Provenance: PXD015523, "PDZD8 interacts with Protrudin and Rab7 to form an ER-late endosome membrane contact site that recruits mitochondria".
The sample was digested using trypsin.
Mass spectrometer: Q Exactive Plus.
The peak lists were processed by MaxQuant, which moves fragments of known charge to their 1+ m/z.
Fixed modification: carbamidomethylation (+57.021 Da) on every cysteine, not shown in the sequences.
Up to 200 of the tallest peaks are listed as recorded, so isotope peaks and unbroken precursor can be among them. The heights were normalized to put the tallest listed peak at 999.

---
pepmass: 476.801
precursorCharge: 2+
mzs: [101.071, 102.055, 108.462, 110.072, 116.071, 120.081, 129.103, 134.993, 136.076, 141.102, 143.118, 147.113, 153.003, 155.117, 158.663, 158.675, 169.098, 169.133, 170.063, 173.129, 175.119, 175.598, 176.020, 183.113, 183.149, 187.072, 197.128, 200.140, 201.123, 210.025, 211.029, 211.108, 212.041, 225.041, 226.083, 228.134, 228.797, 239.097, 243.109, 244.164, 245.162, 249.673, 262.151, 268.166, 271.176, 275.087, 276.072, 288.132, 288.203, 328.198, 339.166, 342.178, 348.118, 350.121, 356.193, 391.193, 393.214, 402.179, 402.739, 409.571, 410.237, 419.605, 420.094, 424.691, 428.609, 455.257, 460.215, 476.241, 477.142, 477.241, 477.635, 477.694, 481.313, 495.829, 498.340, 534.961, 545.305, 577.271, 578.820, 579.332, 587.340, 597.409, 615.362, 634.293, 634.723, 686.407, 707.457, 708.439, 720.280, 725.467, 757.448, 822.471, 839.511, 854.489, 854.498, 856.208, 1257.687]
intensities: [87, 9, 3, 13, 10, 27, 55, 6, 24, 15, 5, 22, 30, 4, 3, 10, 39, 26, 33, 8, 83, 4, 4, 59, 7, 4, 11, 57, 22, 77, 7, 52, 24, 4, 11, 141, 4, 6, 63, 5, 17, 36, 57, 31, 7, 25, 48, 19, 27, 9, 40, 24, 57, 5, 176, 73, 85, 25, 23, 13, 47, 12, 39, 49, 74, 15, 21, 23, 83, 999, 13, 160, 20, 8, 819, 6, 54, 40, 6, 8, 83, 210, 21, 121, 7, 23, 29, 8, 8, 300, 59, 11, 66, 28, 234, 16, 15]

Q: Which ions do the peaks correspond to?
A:
175.119 → y1 +R
288.203 → y2 +L
498.340 → y4 +PI
249.673 → y4^2+
597.409 → y5 +V
725.467 → y6 +Q
839.511 → y7 +N
228.134 → b2 +LN
356.193 → b3 +Q
455.257 → b4 +V
271.176 → y2-NH3
481.313 → y4-NH3
708.439 → y6-NH3
211.108 → b2-NH3
339.166 → b3-NH3
200.140 → a2
328.198 → a3
169.133 → internal-VP-CO
197.128 → internal-VP
243.109 → internal-NQ
342.178 → internal-NQV
101.071 → Imm-Q

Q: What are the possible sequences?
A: LNQVPILR
How sure: confident

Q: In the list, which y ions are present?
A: y1, y2, y4, y5, y6 and y7.

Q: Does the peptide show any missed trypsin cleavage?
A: Missed sites: 0.